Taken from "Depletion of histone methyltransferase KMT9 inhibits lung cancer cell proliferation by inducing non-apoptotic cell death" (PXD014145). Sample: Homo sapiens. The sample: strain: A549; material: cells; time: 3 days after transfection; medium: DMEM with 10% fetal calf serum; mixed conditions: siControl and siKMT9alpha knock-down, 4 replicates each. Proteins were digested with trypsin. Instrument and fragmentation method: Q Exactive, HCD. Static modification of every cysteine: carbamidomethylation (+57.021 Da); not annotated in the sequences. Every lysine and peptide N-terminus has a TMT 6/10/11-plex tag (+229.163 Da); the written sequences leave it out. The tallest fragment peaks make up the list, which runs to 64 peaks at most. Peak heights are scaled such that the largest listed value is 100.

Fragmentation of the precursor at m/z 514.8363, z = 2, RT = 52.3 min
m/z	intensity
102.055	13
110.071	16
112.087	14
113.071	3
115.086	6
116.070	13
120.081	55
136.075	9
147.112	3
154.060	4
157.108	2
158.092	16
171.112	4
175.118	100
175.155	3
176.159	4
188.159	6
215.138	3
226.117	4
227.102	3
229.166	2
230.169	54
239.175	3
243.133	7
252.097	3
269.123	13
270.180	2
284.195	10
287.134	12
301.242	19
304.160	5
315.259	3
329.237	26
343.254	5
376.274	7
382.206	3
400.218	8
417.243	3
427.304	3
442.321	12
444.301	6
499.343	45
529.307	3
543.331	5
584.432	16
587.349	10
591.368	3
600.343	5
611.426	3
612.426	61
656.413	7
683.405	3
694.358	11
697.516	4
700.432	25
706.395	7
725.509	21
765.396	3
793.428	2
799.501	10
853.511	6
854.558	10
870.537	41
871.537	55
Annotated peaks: 175.118 -> y1; 304.160 -> y2; 417.243 -> y3; 587.349 -> y5; 700.432 -> y6; 329.237 -> b1; 442.321 -> b2; 499.343 -> b3; 612.426 -> b4; 725.509 -> b5; 854.558 -> b6; 157.108 -> y1-H2O; 158.092 -> y1-NH3; 287.134 -> y2-NH3; 400.218 -> y3-NH3; 683.405 -> y6-NH3; 301.242 -> a1; 584.432 -> a4; 697.516 -> a5; 171.112 -> int(LG); 215.138 -> int(LE-CO); 243.133 -> int(LE); 284.195 -> int(LGL); 102.055 -> immonium E; 112.087 -> immonium R-NH3; 230.169 -> cleaved tag
Match: VLGLLER (confident)
Mods: only the fixed ones
Formula: C44[13C]4H86N11[15N]O12
Theoretical neutral mass: 1027.6593 Da
Error: -1.2 ppm
Bonds covered: 6 of 6
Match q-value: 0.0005
From protein: Nondiscriminating glutamyl-tRNA synthetase EARS2, mitochondrial (EARS2, Q5JPH6)
Neutral mass: 1027.658 Da
Stretches of unproven order: none